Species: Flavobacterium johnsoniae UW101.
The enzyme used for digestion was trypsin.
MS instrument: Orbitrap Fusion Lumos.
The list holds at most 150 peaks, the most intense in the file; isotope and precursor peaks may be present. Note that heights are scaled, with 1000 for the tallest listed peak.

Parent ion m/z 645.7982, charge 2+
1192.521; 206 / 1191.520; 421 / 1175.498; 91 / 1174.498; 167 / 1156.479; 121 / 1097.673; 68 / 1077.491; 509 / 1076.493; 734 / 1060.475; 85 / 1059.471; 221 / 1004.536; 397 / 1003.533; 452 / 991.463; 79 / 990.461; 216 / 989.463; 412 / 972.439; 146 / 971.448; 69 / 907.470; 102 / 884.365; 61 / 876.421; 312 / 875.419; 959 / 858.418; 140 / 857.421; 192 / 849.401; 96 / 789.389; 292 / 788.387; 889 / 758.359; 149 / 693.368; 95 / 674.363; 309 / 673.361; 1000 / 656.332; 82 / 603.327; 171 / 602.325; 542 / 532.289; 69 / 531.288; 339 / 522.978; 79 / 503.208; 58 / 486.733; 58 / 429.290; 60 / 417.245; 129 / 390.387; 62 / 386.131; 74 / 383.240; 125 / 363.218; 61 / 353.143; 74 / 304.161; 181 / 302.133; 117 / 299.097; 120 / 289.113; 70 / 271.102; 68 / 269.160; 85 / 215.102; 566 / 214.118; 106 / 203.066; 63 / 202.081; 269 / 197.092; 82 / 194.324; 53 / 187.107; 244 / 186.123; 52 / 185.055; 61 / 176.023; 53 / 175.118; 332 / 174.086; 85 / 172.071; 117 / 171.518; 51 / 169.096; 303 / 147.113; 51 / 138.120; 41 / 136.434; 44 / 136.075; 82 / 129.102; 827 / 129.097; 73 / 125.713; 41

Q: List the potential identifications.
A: VN[Deamidated]SNSDAANLER, 99%

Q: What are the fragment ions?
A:
y6 673.361
y8 875.419
y7 788.387
y10 1076.493
b2 215.102
y5 602.325
y10 iso1 1077.491
y11 1191.520
y9 989.463
y4 531.288
y1 175.118
y8 iso1 876.421
y6 iso1 674.363
y7 iso1 789.389
internal SN 202.081
a2 187.107
y10-NH3 1059.471
y9 iso1 990.461
y11 iso1 1192.521
y2 304.161
y5 iso1 603.327
y11-NH3 1174.498
y9-NH3 972.439
y3 417.245
b3 302.133
y11-NH3 iso1 1175.498
internal SN-CO 174.086
y10-NH3 iso1 1060.475
b2-H2O 197.092
y6-NH3 656.332
y9 iso2 991.463
internal SNS 289.113
y9-H2O 971.448
y4 iso1 532.289
internal SNS-H2O 271.102
internal N[Deamidated]S 203.066
internal N[Deamidated]S-H2O 185.055
b5 503.208

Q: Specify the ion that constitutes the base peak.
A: The ion observed at m/z 673.361 is y6. It represents the last 6 residues (AANLER), charge 1+.

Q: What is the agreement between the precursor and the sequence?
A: Error in ppm: -2.3 (calculated m/z 645.7997).

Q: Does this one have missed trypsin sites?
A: It has none.